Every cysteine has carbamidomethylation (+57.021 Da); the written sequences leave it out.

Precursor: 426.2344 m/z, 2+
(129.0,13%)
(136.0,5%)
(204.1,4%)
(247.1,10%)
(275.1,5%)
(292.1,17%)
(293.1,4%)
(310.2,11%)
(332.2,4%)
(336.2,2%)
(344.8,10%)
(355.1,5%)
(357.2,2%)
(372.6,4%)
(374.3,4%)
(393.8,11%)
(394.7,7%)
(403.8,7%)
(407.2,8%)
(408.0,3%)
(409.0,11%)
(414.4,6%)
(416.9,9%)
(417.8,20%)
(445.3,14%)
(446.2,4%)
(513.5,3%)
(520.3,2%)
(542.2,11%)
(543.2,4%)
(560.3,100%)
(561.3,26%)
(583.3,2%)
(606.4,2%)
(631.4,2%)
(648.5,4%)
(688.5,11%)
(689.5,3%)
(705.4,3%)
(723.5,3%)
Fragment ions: 204.1 y2 +GK | 332.2 y3 +Q | 445.3 y4 +L | 560.3 y5 +D | 688.5 y6 +K | 344.8 y6 2+ | 292.1 b2 +YK | 407.2 b3 +D | 520.3 b4 +L | 705.4 b6 +QG | 275.1 b2-NH3 | 631.4 b5-NH3 | 408.0 b3 isotope | 446.2 y4 isotope | 561.3 y5 isotope | 689.5 y6 isotope
ID: YKDLQGK [99%]
Chemical formula: C38H62N10O12
Theoretical neutral mass: 850.4549 Da
Mass error: -0.7 ppm
Backbone bonds with an ion: 6 of 6
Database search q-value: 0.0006
Organism: Thermaerobacillus caldiproteolyticus
Observed mass: 850.454 Da

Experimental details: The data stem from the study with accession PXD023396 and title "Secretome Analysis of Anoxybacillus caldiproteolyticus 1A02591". The analysed material came from Thermaerobacillus caldiproteolyticus. The sample: strain: 1A02591; material: culture supernatant (secretome); medium: casein medium (0.3% casein, 0.2% yeast extract, artificial seawater, pH 7.5); time: 12 h growth at 55°C; extract: TCA/acetone precipitated proteins, trypsin digest; genome: JAEILW000000000. The proteins were cleaved with trypsin. These are CID spectra acquired on LTQ Orbitrap Elite. Fragment tolerance: 0.5 m/z.